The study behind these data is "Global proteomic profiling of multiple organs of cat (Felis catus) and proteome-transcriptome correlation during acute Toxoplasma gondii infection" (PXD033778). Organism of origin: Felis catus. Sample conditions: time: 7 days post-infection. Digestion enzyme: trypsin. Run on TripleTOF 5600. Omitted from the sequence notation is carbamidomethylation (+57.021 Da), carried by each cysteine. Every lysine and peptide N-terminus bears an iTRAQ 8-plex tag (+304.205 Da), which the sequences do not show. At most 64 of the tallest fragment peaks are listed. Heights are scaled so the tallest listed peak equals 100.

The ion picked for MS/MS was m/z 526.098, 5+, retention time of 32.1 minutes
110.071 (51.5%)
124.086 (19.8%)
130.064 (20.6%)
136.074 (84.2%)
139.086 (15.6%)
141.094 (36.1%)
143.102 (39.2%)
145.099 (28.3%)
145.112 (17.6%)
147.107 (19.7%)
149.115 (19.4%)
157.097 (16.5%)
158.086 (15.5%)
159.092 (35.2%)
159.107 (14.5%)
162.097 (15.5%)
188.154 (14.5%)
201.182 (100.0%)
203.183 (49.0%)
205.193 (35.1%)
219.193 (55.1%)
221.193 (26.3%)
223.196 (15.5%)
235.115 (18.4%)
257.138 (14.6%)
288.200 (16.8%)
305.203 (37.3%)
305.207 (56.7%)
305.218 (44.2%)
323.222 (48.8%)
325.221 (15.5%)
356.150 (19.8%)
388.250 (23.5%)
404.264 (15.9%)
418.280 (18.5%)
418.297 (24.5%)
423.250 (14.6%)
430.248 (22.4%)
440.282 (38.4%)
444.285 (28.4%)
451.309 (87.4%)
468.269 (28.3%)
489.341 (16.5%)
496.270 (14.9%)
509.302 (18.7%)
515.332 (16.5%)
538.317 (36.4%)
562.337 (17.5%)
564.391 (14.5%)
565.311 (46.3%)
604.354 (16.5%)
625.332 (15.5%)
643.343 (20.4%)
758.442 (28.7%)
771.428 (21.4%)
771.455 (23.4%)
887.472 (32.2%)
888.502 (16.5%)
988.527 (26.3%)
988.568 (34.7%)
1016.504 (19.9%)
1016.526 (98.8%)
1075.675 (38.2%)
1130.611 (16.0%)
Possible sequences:
1. RAPEEELPPLDPEEIRK, 90%
Modified residues: only the fixed ones
Bond coverage: 6 of 16
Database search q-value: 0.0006
Order not shown by the fragments: R1-E4, P8-D11, P12-R16
Peak identities:
451.309,y1
538.317,y6^2+
758.442,b4
887.472,b5
1016.526,b6
565.311,b7^2+
515.332,b2-NH3
988.527,a6